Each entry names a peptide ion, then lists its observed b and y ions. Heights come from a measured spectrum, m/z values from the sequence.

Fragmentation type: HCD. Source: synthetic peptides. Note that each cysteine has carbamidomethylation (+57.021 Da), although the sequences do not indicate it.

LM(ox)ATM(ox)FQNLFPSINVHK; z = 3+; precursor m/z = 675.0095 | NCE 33
147.113	22	y1
249.145	6	y4++
261.127	12	b2
284.172	18	y2
332.164	3	b3
383.240	6	y3
397.730	19	y7++
433.212	7	b4
497.283	6	y4
580.247	10	b5
610.367	7	y5
697.399	18	y6
727.315	5	b6
794.452	100	y7
941.520	13	y8
969.417	13	b8
1082.501	6	b9

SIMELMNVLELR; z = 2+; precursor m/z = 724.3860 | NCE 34
175.119	100	y1
201.123	21	b2
288.203	11	y2
332.164	5	b3
417.246	6	y3
461.206	6	b4
494.286	2	y8++
530.330	9	y4
624.328	10	y10++
629.398	4	y5
743.441	16	y6
874.482	32	y7
987.566	25	y8
1116.608	18	y9
1247.649	20	y10

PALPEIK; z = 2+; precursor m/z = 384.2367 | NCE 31
147.113	46	y1
169.097	100	b2
260.197	87	y2
282.181	41	b3
379.234	3	b4
389.239	4	y3
486.292	76	y4
508.277	27	b5
599.376	45	y5
621.361	22	b6
670.413	58	y6